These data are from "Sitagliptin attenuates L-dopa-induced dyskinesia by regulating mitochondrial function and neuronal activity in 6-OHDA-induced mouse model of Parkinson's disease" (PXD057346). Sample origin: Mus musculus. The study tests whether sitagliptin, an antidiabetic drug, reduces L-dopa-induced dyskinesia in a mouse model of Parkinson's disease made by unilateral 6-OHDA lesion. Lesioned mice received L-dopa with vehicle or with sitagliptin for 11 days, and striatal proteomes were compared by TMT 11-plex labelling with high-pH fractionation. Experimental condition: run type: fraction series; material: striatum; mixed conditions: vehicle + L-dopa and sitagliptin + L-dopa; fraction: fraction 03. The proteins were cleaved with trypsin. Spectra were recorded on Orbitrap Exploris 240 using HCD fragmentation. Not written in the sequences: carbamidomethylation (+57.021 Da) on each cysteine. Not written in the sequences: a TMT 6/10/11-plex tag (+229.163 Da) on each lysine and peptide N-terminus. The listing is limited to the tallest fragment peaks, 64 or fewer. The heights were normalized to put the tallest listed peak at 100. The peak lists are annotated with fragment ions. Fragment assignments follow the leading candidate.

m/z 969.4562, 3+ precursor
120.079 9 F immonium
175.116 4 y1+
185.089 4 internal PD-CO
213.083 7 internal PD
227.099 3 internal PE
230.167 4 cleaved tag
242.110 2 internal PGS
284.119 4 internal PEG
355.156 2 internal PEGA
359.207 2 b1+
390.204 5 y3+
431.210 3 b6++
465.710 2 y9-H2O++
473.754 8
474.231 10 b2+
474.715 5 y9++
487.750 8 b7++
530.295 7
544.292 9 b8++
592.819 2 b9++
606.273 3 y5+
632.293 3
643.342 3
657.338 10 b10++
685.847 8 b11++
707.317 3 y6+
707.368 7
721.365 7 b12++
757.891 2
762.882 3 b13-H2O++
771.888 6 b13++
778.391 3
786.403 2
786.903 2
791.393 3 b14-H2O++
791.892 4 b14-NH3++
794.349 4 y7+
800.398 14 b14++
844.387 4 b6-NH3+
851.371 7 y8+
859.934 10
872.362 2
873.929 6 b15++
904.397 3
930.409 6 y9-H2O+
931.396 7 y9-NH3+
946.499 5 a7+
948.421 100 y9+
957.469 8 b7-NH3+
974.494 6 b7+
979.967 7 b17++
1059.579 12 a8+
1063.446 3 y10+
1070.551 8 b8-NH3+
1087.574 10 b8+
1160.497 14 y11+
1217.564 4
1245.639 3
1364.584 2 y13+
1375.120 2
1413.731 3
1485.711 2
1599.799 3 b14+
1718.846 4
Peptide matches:
1. EDSRGSLIPEGATGFPDPGSTSENTR (prob. 99%)
Molecular formula: C118[13C]4H193N34[15N]O47 | Calculated mass: 2905.3893 Da | Backbone bonds with an ion: 20 of 25 | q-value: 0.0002 | From protein: Dedicator of cytokinesis protein 11 (Dock11, A2AF47) | Position in protein: 1235-1260 | Residues whose order the peaks leave open: S3-S6, S22-E23, N24-T25